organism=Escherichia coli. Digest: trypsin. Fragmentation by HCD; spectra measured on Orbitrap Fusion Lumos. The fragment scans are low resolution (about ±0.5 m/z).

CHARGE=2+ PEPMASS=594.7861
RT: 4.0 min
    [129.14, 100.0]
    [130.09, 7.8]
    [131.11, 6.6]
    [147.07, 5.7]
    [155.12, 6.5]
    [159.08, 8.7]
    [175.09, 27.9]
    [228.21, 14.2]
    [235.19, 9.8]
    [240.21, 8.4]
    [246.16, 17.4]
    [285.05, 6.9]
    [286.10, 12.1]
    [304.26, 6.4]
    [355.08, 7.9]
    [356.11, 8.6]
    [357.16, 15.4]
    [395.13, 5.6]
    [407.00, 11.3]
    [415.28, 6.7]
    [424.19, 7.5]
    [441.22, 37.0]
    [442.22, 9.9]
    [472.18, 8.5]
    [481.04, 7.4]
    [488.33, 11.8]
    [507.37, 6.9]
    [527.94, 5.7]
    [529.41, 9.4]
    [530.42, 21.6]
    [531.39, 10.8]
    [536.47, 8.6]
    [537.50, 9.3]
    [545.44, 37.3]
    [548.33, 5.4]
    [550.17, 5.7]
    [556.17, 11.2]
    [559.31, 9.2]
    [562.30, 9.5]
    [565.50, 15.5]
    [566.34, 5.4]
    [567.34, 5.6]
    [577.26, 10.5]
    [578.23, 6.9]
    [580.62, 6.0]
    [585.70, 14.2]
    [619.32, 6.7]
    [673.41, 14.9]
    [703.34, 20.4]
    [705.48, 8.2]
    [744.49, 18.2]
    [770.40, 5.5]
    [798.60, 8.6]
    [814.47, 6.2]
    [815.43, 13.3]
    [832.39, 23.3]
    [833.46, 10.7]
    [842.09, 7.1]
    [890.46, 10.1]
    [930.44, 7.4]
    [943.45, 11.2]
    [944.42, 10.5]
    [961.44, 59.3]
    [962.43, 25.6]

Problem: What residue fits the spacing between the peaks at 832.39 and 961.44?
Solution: That is a gap of 129.05, so it matches glutamate (E) (residue mass 129.04).

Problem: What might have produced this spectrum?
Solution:
#1 VKEEFDHER 99%

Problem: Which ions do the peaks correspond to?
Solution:
  961.44 y7+
  545.44 y8++
  441.22 y3+
  175.09 y1+
  962.43 y7+ isotope
  832.39 y6+
  703.34 y5+
  357.16 b3+
  585.70 parent-H2O++
  228.21 b2+
  943.45 y7-H2O+
  556.17 y4+
  833.46 y6+ isotope
  442.22 y3+ isotope
  424.19 y3-NH3+
  304.26 y2+
  814.47 y6-H2O+

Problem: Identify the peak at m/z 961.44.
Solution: m/z 961.44: y7+, the last 7 residues (EEFDHER), charge 1+.